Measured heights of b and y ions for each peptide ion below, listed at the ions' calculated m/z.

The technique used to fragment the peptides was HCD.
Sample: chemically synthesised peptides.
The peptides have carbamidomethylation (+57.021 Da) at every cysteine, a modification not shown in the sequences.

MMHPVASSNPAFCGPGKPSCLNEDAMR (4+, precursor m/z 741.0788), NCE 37
175.119 = 340 = y1
311.137 = 40 = y5 2+
377.197 = 270 = y3
400.147 = 280 = b3
492.223 = 70 = y4
596.268 = 100 = b5
596.758 = 70 = y10 2+
621.266 = 70 = y5
667.305 = 140 = b6
735.309 = 130 = y6
737.842 = 80 = y13 2+
766.353 = 190 = y14 2+
841.370 = 50 = b8
846.369 = 80 = y15 2+
848.393 = 90 = y7
919.903 = 110 = y16 2+
955.412 = 500 = b9
1008.424 = 70 = y8
1095.456 = 110 = y9
1123.502 = 70 = b11
1192.509 = 1000 = y10
1531.699 = 40 = y14

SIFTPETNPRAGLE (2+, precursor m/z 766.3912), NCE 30
148.060 = 50 = y1
201.123 = 330 = b2
261.145 = 10 = y2
348.192 = 230 = b3
449.239 = 130 = b4
542.275 = 480 = y10 2+
592.799 = 110 = y11 2+
642.357 = 160 = y6
756.400 = 80 = y7
857.448 = 150 = y8
986.490 = 60 = y9
987.478 = 40 = b9
1083.543 = 1000 = y10
1184.591 = 160 = y11
1331.659 = 110 = y12

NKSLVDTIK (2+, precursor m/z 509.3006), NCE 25
147.113 = 170 = y1
243.145 = 340 = b2
260.197 = 40 = y2
330.177 = 110 = b3
361.245 = 170 = y3
379.706 = 10 = b7 2+
443.261 = 60 = b4
452.279 = 260 = y8 2+
476.271 = 80 = y4
542.330 = 30 = b5
575.340 = 120 = y5
657.357 = 70 = b6
688.424 = 200 = y6
758.404 = 30 = b7
775.456 = 1000 = y7
871.488 = 50 = b8

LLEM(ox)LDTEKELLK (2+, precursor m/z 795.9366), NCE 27
147.113 = 310 = y1
227.175 = 390 = b2
260.197 = 250 = y2
356.218 = 200 = b3
373.281 = 150 = y3
502.324 = 90 = y4
503.253 = 230 = b4
544.814 = 30 = y9 2+
609.800 = 100 = b10 2+
616.337 = 80 = b5
618.331 = 340 = y10 2+
630.419 = 150 = y5
666.342 = 80 = b11 2+
682.853 = 1000 = y11 2+
722.884 = 30 = b12 2+
731.364 = 90 = b6
739.395 = 440 = y12 2+
759.461 = 80 = y6
832.412 = 30 = b7
860.509 = 270 = y7
961.455 = 70 = b8
975.536 = 470 = y8
1088.620 = 320 = y9
1218.592 = 160 = b10
1235.655 = 170 = y10
1331.676 = 160 = b11
1364.698 = 210 = y11
1444.760 = 140 = b12
1477.782 = 10 = y12

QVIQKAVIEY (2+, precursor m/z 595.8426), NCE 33
182.081 = 1000 = y1
228.134 = 406 = b2
311.124 = 156 = y2
334.708 = 31 = b6 2+
341.218 = 172 = b3
384.242 = 16 = b7 2+
424.208 = 47 = y3
469.277 = 109 = b4
505.306 = 62 = b9 2+
597.372 = 47 = b5
668.409 = 156 = b6
722.408 = 141 = y6
767.477 = 203 = b7
850.467 = 62 = y7
880.561 = 62 = b8
963.551 = 141 = y8
1009.604 = 16 = b9

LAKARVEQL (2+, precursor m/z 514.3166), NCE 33
132.102 = 130 = y1
185.128 = 290 = b2
260.160 = 100 = y2
270.684 = 10 = b5 2+
313.223 = 20 = b3
384.261 = 60 = b4
384.740 = 90 = b7 2+
422.256 = 840 = y7 2+
448.769 = 350 = b8 2+
457.775 = 750 = y8 2+
540.362 = 90 = b5
639.430 = 70 = b6
644.373 = 170 = y5
715.410 = 1000 = y6
768.473 = 360 = b7
843.505 = 990 = y7
896.531 = 160 = b8
914.542 = 550 = y8

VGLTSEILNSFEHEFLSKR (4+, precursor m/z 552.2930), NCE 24
157.097 = 80 = b2
175.119 = 20 = y1
270.181 = 60 = b3
325.703 = 10 = y5 2+
371.229 = 40 = b4
390.246 = 20 = y3
427.219 = 20 = y10 3+
458.754 = 20 = y7 2+
465.233 = 60 = y11 3+
502.928 = 80 = y12 3+
523.275 = 50 = y8 2+
540.623 = 40 = y13 3+
583.637 = 10 = y14 3+
587.304 = 150 = b6
596.809 = 120 = y9 2+
612.648 = 100 = y15 3+
640.325 = 340 = y10 2+
646.330 = 190 = y16 3+
650.398 = 10 = y5
678.018 = 20 = b18 3+
684.025 = 90 = y17 3+
697.347 = 1000 = y11 2+
700.388 = 220 = b7
703.032 = 130 = y18 3+
753.889 = 510 = y12 2+
779.441 = 10 = y6
810.431 = 200 = y13 2+
813.472 = 20 = b8
874.952 = 110 = y14 2+
916.500 = 10 = y7
918.468 = 150 = y15 2+
968.992 = 90 = y16 2+

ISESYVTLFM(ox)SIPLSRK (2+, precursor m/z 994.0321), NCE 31
147.113 = 39 = y1
201.123 = 104 = b2
303.214 = 39 = y2
330.166 = 52 = b3
390.246 = 65 = y3
417.198 = 91 = b4
503.330 = 13 = y4
547.805 = 13 = y9 2+
580.261 = 78 = b5
600.383 = 1000 = y5
654.871 = 52 = y11 2+
679.330 = 39 = b6
704.405 = 26 = y12 2+
713.467 = 91 = y6
780.377 = 52 = b7
800.499 = 208 = y7
829.453 = 26 = y14 2+
893.461 = 39 = b8
893.974 = 26 = y15 2+
937.490 = 39 = y16 2+
947.534 = 182 = y8
1040.530 = 13 = b9
1094.603 = 377 = y9
1207.687 = 169 = y10
1308.734 = 390 = y11
1407.803 = 156 = y12
1570.866 = 39 = y13
1657.898 = 39 = y14